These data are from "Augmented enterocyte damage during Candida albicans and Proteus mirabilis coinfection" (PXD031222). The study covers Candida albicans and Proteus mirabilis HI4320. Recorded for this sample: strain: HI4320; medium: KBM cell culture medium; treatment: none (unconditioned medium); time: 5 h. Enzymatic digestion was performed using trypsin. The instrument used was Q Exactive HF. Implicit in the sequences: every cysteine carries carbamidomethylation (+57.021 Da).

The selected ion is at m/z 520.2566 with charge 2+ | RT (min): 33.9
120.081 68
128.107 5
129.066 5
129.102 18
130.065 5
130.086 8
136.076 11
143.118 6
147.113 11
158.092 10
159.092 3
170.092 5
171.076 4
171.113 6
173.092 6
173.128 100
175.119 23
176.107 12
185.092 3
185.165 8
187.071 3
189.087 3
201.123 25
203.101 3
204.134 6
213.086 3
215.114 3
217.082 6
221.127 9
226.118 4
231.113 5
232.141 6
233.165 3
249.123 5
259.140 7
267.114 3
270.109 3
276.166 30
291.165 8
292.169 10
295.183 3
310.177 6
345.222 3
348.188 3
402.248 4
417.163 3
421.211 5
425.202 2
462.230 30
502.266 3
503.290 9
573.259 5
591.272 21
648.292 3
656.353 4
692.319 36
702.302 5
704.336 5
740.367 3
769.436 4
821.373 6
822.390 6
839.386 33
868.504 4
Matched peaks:
  120.081 imm(F)
  158.092 y1-17
  173.128 a2
  175.119 y1
  187.071 int EG
  201.123 b2
  221.127 int FT-28
  231.113 int FT-18
  249.123 int FT
  259.140 y2-17
  276.166 y2
  348.188 b3
  417.163 int TEGE
  462.230 y4
  573.259 y5-18
  591.272 y5
  692.319 y6
  821.373 y7-18
  839.386 y7
Sequence: SLFTEGETR
Match probability: 0.99
Other contenders: none in contention
Elemental formula: C44H70N12O17; Theoretical neutral mass: 1038.4982 Da; Intensity explained: 63%; Bonds covered: 6 of 8; Taxon: Proteus mirabilis; Stretches of unproven order: S1-L2, G6-E7